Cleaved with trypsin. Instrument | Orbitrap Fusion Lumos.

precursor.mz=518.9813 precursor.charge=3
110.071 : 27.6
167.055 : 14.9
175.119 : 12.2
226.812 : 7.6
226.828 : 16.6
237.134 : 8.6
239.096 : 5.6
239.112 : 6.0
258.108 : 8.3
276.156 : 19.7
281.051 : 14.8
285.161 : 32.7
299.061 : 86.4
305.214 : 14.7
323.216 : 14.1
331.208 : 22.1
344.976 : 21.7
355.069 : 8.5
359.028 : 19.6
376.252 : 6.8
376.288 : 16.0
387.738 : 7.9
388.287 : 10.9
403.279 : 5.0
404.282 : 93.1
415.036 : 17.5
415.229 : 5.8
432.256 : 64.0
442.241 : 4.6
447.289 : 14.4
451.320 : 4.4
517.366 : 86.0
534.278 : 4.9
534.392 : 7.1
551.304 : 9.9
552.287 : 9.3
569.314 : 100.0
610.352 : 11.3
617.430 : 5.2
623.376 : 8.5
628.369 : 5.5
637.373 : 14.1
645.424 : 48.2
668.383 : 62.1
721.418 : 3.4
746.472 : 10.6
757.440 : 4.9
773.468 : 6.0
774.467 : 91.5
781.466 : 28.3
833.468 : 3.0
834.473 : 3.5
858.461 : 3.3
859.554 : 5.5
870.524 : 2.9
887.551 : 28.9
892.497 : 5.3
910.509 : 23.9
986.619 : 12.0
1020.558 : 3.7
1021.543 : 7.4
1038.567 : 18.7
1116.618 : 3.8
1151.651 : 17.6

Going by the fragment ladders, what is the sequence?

The 3+ precursor ion, m/z 518.9813, has neutral mass 1553.922 Da.

Take water plus a proton (19.018) as the start and read the y series from the C-terminus:
y1 175.119: +156.101 = R
y 331.208: +156.089 = a gap that may be R, or G + V (this step gives no order)
y 432.256: +101.048 = T
y 569.314: +137.058 = H
y 668.383: +99.069 = V
y 781.466: +113.083 = L/I
y 910.509: +129.043 = E
y 1038.567: +128.058 = Q
y 1151.651: +113.084 = L/I
From the last y ion up to MH+: 403.28 = V with the terminal +304.21

The b ions, taken from the N-terminus, build up from a proton (1.007):
b1 404.282: +403.275 = V with the terminal +304.21
b2 517.366: +113.084 = L/I
b3 645.424: +128.058 = Q
b4 774.467: +129.043 = E
b5 887.551: +113.084 = L/I
b6 986.619: +99.068 = V

So far the sequence reads (+304.21)-VLQELVHT[156.089 Da]R, with masses in place of the unread parts. L = Leu or Ile.

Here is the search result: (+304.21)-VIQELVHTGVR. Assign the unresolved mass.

GV weighs 156.090, for the gap of 156.089.
The whole peptide comes to 1553.921 Da, against 1553.922 measured.

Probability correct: 99%
Fragment annotation: 110.071 = immonium H, 175.119 = y1, 237.134 = int VH, 239.112 = int HT, 258.108 = int QE, 276.156 = y5-H2O 2+, 285.161 = y5 2+, 305.214 = intact tag, 331.208 = y3, 376.288 = a1, 404.282 = b1, 415.229 = y4-NH3, 432.256 = y4, 517.366 = b2, 551.304 = y5-H2O, 552.287 = y5-NH3, 569.314 = y5, 617.430 = a3, 645.424 = b3, 668.383 = y6, 746.472 = a4, 757.440 = b4-NH3, 774.467 = b4, 781.466 = y7, 859.554 = a5, 870.524 = b5-NH3, 887.551 = b5, 892.497 = y8-H2O, 910.509 = y8, 986.619 = b6, 1020.558 = y9-H2O, 1021.543 = y9-NH3, 1038.567 = y9, 1151.651 = y10